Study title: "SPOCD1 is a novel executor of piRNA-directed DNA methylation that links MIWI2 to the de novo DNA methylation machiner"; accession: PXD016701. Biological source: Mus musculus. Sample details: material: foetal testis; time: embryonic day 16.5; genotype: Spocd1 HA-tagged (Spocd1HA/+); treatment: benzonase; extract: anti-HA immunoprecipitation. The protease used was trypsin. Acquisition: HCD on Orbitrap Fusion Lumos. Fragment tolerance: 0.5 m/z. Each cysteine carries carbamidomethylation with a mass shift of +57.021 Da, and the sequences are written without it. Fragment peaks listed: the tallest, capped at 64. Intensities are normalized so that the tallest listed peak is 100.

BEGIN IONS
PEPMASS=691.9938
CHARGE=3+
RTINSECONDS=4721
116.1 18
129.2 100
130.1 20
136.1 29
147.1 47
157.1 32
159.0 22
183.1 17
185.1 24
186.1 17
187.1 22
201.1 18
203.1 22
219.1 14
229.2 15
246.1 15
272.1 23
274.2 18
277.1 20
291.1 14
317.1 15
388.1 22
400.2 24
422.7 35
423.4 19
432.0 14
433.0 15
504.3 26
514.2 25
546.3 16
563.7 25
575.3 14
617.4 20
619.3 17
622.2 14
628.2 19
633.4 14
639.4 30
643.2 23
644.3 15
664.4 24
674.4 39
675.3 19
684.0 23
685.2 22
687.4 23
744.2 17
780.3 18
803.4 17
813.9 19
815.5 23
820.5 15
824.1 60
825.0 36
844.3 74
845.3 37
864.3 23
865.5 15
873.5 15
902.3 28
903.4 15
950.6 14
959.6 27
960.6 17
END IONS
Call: GVDGVCLNWGGDPQDGKATK
Estimated confidence: secure
Mods: only the fixed ones
Elemental formula: C87H136N26O31S
Cleavages seen: 11 of 19
Residues the ladder does not order: G1-V2, N8-D12, G16-T19
Annotated peaks:
a2 or y1-H2O 129.2
y8 844.3
y15^2 824.1
y1 147.1
y8 13C 845.3
y8^2 422.7
b2 157.1
y18^2 959.6
y5 504.3
b13^2 664.4
y13^2 687.4
b3 272.1
immonium W 159.0
y6 619.3
y14^2 744.2
y16^2 873.5